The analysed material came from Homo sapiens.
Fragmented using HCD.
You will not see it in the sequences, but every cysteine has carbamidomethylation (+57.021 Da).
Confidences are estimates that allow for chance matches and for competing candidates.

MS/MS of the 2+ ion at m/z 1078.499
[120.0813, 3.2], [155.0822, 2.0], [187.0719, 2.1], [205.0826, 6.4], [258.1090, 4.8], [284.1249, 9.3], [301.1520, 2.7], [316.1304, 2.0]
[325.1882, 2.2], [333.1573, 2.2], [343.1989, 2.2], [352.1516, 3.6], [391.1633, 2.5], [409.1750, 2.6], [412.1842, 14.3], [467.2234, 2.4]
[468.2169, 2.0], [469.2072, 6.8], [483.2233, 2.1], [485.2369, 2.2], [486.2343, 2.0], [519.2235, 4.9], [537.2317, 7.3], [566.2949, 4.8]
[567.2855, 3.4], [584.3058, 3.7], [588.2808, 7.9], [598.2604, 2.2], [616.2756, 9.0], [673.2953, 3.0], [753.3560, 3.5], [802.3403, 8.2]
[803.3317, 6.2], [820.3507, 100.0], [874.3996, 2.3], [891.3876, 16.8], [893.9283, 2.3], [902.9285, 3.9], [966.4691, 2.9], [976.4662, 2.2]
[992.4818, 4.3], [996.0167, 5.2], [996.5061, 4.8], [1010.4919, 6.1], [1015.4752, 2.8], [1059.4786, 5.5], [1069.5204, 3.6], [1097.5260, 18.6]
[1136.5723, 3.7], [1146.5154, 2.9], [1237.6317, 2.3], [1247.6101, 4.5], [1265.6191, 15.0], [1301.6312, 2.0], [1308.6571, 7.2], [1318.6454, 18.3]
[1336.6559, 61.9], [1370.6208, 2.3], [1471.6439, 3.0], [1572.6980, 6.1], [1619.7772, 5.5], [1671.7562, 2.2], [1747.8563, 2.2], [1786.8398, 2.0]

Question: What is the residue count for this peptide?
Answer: 22 residues.

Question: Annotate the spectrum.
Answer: 120.0813 = immonium F | 155.0822 = internal PG | 187.0719 = y2-H2O | 205.0826 = y2 | 258.1090 = b3 | 284.1249 = internal PGE | 333.1573 = internal QGF | 352.1516 = y3 | 391.1633 = y4-H2O | 409.1750 = y4 | 412.1842 = internal PGEQ | 467.2234 = b5-H2O | 469.2072 = internal PGEQG | 485.2369 = b5 | 519.2235 = y5-H2O | 537.2317 = y5 | 566.2949 = b6-H2O | 567.2855 = b6-NH3 | 584.3058 = b6 | 616.2756 = internal PGEQGF | 802.3403 = y8-H2O | 803.3317 = y8-NH3 | 820.3507 = y8 | 891.3876 = y9 | 893.9283 = b19-H2O++ | 902.9285 = b19++ | 976.4662 = b20++ | 992.4818 = b10-H2O | 1010.4919 = b10 | 1059.4786 = y11 | 1097.5260 = b11 | 1146.5154 = y12 | 1247.6101 = b13-H2O | 1265.6191 = b13 | 1308.6571 = a14 | 1318.6454 = b14-H2O | 1336.6559 = b14 | 1471.6439 = y15 | 1572.6980 = y16 | 1619.7772 = b17 | 1671.7562 = y17 | 1786.8398 = b19-H2O

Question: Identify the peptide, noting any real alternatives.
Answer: EAGLNVTTSHSPAAPGEQGFGE, 0.99

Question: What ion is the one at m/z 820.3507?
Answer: m/z 820.3507 is due to y8, that is, the last 8 residues (PGEQGFGE), charge 1+.